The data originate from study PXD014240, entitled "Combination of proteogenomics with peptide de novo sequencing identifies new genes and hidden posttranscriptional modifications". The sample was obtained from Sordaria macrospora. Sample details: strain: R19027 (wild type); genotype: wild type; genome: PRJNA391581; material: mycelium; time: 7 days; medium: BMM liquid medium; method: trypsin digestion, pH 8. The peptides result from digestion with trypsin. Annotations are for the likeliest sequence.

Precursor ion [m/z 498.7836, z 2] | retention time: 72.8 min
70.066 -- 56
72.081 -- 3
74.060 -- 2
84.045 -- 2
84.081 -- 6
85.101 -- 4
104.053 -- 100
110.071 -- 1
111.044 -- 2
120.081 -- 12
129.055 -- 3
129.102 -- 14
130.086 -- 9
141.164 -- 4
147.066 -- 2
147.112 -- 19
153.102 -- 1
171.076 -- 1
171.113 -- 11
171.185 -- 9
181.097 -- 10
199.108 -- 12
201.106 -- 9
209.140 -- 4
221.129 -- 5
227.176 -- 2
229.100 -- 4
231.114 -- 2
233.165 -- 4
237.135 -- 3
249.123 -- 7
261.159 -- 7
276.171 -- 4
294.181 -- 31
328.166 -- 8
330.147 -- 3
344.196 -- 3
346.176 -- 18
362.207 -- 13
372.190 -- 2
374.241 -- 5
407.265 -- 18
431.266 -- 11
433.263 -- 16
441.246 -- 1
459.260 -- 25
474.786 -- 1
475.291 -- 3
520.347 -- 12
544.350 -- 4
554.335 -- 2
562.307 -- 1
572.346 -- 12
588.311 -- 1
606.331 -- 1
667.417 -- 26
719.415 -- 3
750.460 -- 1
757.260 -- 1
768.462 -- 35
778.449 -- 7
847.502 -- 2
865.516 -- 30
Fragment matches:
147.112 y1
294.181 y2
407.265 y3
520.347 y4
667.417 y5
768.462 y6
865.516 y7
433.263 y7(2+)
229.100 b2
330.147 b3
129.102 y1-H2O
130.086 y1-NH3
276.171 y2-H2O
750.460 y6-H2O
847.502 y7-H2O
201.106 a2
171.113 int PT-CO
181.097 int PT-H2O
199.108 int PT
221.129 int TF-CO
227.176 int II
231.114 int TF-H2O
233.165 int FI-CO
249.123 int TF
261.159 int FI
328.166 int PTF-H2O
344.196 int TFI-H2O
346.176 int PTF
362.207 int TFI
374.241 int FII
459.260 int PTFI
475.291 int TFII
572.346 int PTFII
719.415 int PTFIIF
70.066 imm. P
74.060 imm. T
84.081 imm. K-NH3
104.053 imm. M
120.081 imm. F
Candidate sequences: {"MPTFIIFK": "99%"}
Mods: none
Elemental formula: C50H77N9O10S
Calculated mass: 995.5514 Da
Precursor error: +1.2 ppm
Bond coverage: 7 of 7
Source protein: Thioredoxin domain-containing protein (SMACR_04684, A0A8S8ZNI7)
Protein positions: 113-120
Termini: one end was not made by the enzyme